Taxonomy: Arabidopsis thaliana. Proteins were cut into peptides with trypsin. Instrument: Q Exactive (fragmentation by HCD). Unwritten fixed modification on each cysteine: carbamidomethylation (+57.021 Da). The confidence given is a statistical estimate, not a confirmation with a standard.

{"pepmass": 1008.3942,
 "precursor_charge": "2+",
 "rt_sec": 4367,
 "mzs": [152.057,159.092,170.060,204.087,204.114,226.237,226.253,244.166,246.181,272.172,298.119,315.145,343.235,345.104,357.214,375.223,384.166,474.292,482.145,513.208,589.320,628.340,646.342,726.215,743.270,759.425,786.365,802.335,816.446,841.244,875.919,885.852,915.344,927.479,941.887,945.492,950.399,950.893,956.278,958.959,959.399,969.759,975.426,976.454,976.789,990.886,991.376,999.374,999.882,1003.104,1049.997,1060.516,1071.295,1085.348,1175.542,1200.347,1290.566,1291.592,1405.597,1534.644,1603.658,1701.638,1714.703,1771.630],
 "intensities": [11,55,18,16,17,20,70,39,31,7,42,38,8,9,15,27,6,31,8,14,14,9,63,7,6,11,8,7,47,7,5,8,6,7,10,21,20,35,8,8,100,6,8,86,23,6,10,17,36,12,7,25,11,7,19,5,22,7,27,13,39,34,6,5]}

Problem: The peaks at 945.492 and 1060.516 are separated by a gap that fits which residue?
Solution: The distance between the peaks is 115.024, which fits the residue mass of aspartate (D), 115.027.

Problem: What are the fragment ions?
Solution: 246.18 y2; 375.22 y3; 474.29 y4; 589.32 y5; 646.34 y6; 759.43 y7; 816.45 y8; 945.49 y9; 1060.52 y10; 1175.54 y11; 1290.57 y12; 1405.60 y13; 1534.64 y14; 1701.64 y15; 915.34 y16^2+; 315.15 b2; 482.15 b3; 726.22 b5; 841.24 b6; 1071.30 b8; 1200.35 b9; 357.21 y3-H2O; 927.48 y9-H2O; 1603.66 y15-H3PO4; 802.34 y15-H3PO4^2+; 298.12 b2-NH3; 384.17 b3-H3PO4; 513.21 b4-H3PO4; 743.27 b6-H3PO4; 959.40 parent-H3PO4^2+; 999.88 parent-NH3^2+; 159.09 W immonium

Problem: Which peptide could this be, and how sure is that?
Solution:
1) WQS[Phospho]EDDDDEGLGDVEVK (almost certain)